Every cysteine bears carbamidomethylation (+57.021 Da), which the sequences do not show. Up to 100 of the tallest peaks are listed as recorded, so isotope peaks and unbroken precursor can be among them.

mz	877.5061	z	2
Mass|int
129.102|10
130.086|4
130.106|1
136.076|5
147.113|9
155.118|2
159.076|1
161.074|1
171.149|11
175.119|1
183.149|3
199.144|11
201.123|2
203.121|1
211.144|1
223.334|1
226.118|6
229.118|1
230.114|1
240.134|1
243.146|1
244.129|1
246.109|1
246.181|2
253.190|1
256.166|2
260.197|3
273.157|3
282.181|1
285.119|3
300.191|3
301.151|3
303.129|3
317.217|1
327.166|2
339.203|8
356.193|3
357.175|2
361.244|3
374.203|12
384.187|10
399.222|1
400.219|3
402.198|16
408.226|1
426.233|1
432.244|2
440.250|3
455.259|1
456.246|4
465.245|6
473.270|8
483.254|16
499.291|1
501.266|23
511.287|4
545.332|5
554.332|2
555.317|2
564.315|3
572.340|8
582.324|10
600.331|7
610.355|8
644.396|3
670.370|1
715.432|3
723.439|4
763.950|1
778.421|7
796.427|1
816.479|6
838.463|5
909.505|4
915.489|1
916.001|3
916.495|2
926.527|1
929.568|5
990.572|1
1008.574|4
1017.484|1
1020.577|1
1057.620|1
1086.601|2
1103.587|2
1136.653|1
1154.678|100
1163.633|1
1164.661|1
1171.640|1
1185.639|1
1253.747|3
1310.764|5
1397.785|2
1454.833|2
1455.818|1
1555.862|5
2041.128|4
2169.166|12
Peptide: VVTGSGVPQLTAVIDAVK - 99%
Modifications: none | Elemental formula: C78H136N20O25 | Monoisotopic mass: 1752.9985 Da | Error: -0.5 ppm | Intensity explained: 67% | Cleavages seen: 16 of 17 | Stretches of unproven order: none
What each peak is: 129.102 [y1-H2O] | 130.086 [y1-NH3] | 130.106 [y1-H2O isotope] | 147.113 [y1] | 159.076 [internal-TG] | 171.149 [a2] | 199.144 [b2] | 201.123 [internal-VT] | 226.118 [internal-PQ] | 229.118 [internal-ID] | 244.129 [internal-SGV] | 246.109 [internal-TGS] | 246.181 [y2] | 282.181 [b3-H2O] | 300.191 [b3] | 301.151 [internal-GSGV] | 303.129 [internal-TGSG] | 317.217 [y3] | 339.203 [b4-H2O] | 399.222 [internal-AVID] | 426.233 [b5-H2O] | 432.244 [y4] | 440.250 [internal-PQLT] | 473.270 [a6] | 483.254 [b6-H2O] | 501.266 [b6] | 511.287 [internal-PQLTA] | 545.332 [y5] | 572.340 [a7] | 582.324 [b7-H2O] | 600.331 [b7] | 610.355 [internal-PQLTAV] | 644.396 [y6] | 715.432 [y7] | 816.479 [y8] | 929.568 [y9] | 1057.620 [y10] | 1136.653 [y11-H2O] | 1154.678 [y11] | 1253.747 [y12] | 1310.764 [y13] | 1397.785 [y14] | 1454.833 [y15] | 1555.862 [y16]

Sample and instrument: Biological source: Nitrososphaera viennensis EN76. Experimental condition: strain: EN76; material: cells; treatment: copper limitation (TETA chelator); time: 13 days; extract: TRIzol protein extract. enzyme=trypsin. Instrument used: Q Exactive Plus. Charge deconvolution was applied to those fragments whose charge was readable.